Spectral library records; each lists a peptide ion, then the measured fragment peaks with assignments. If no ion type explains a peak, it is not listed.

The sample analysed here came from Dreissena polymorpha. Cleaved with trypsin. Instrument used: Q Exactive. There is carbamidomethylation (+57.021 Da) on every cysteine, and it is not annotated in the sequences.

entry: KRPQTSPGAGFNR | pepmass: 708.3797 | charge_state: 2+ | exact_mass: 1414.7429
      m/e Abundance     label
=============================
  112.087         8 Imm-R-NH3
  120.081         4     Imm-F
  157.109         4    y1-H2O
  158.093         3    y1-NH3
  175.119        27        y1
  226.118         9 internal PQ
  268.176        46    b2-NH3
  272.135         5    y2-NH3
  285.203        36        b2
  557.282         3 y11-H2O++
  566.283         5     y11++
  635.823         8 y12-NH3++
  644.329        11     y12++
  698.397         5        b6
  699.374        18 parent-H2O++
  699.864        77 parent-NH3++
  718.366         9        y7
  805.399        10        y8
  906.447        16        y9
  923.516         5        b9
  980.522         5       b10
 1114.526         5   y11-NH3
 1131.551       100       y11
 1241.645        10       b12
 1242.641        10   b12 M+1
ID confidence: 99%

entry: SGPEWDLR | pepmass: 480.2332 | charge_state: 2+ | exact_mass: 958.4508
      m/e Abundance     label
=============================
   70.066        45     Imm-P
   84.045         6 Imm-E-H2O
   86.097       100   Imm-L/I
   88.040         2     Imm-D
  102.055         6     Imm-E
  117.066         5        a2
  127.086         6 internal GP-CO
  145.060         4        b2
  155.081         6 internal GP
  158.092         2    y1-NH3
  159.091         6     Imm-W
  175.119        13        y1
  199.108        12 internal PE-CO
  201.123         6 internal DL-CO
  214.118         2        a3
  227.103         8 internal PE
  229.118         5 internal DL
  284.123         2 internal GPE
  288.203        37        y2
  403.228         4        y3
  408.207        10      y6++
  528.208         2 internal PEWD
  589.309        17        y4
  700.336         3    y5-H2O
  718.350        14        y5
  815.405         5        y6
ID confidence: 99%

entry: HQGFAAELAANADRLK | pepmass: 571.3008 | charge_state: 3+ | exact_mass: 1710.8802
      m/e Abundance     label
=============================
  120.081        11     Imm-F
  129.103        21    y1-H2O
  130.086         8    y1-NH3
  147.113        10        y1
  185.128         4 internal LA
  201.087        10 internal AE
  249.099         9    b2-NH3
  266.125        17        b2
  358.707         4      y6++
  371.169         4      b7++
  394.225         4      y7++
  416.297        18        y3
  427.712         9      b8++
  429.741         8      y8++
  470.215         5        b4
  531.327        11        y4
  541.248        22        b5
  602.363        22        y5
  612.287        42        b6
  699.377        14    y6-NH3
  713.339         5        a7
  716.407        45        y6
  724.307         4    b7-NH3
  741.331       100        b7
  787.442        57        y7
  841.452         4    y8-NH3
  854.416        25        b8
  858.482        52        y8
  925.453         5        b9
  971.565        15        y9
 1100.609         5       y10
ID confidence: 99%